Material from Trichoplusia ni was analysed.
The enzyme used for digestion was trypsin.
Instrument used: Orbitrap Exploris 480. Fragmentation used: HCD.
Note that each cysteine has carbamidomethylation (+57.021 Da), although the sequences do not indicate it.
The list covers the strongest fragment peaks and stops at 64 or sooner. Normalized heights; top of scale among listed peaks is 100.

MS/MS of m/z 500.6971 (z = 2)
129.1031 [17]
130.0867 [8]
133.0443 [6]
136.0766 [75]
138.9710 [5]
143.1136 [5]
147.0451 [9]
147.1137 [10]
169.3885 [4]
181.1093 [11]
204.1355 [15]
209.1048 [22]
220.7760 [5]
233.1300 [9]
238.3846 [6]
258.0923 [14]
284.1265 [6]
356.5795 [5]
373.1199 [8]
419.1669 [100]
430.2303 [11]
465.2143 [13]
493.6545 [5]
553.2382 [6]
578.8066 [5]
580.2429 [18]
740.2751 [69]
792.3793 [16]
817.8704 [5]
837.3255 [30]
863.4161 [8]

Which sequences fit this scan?
* YPCDTCGK - 0.99

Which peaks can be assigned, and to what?
y7²⁺ (419.17) | imm(Y) (136.08) | y6 (740.28) | y7 (837.33) | y5 (580.24) | y1-H2O (129.10) | y2 (204.14) | int(PC) (258.09) | y4 (465.21) | y1 (147.11) | a2 (233.13) | int(PCD) (373.12) | y1-NH3 (130.09) | imm(C(cam)) (133.04)

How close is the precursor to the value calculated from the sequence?
The error is +0.6 ppm, given a calculated m/z of 500.6968.

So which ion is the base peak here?
m/z 419.1669 is y7²⁺: the last 7 residues (PCDTCGK), charge 2+.

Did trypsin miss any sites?
Zero missed sites.